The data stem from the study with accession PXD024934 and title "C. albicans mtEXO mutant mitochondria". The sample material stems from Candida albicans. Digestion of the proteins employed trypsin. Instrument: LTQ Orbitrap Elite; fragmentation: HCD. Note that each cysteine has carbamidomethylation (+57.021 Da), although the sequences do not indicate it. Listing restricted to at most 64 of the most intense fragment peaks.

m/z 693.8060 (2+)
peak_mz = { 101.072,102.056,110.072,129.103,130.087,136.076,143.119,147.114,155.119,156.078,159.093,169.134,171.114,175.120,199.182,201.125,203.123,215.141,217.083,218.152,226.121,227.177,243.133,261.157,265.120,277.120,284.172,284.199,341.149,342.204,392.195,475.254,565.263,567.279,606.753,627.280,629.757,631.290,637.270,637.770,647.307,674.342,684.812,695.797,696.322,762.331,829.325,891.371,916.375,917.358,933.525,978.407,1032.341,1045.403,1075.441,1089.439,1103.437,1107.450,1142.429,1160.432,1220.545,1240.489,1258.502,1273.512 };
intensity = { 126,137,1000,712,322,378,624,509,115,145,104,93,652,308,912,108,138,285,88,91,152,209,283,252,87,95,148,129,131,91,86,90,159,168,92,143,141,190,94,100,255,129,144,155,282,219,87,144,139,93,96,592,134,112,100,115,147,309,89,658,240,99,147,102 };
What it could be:
#1 LIDESYEACHK plus a sodium ion in place of a proton (+21.982 Da), site not determined - highly likely, 90%
Protein: AAA family ATPase (AFG3, Q5AJC2)
Position in protein: 706-716
Species: Candida albicans
Observed mass: 1385.597 Da
Identified fragments:
mz,ion
102.056,imm E
110.072,imm H
129.103,y1-H2O
130.087,y1-NH3
136.076,imm Y
147.114,y1
199.182,a2
227.177,b2
284.172,y2
342.204,b3
637.270,y10++
637.770,y10++ 13C
829.325,y6
916.375,y7
1045.403,y8
1075.441,a9
1103.437,b9
1142.429,y9-H2O
1160.432,y9
1240.489,b10
1273.512,y10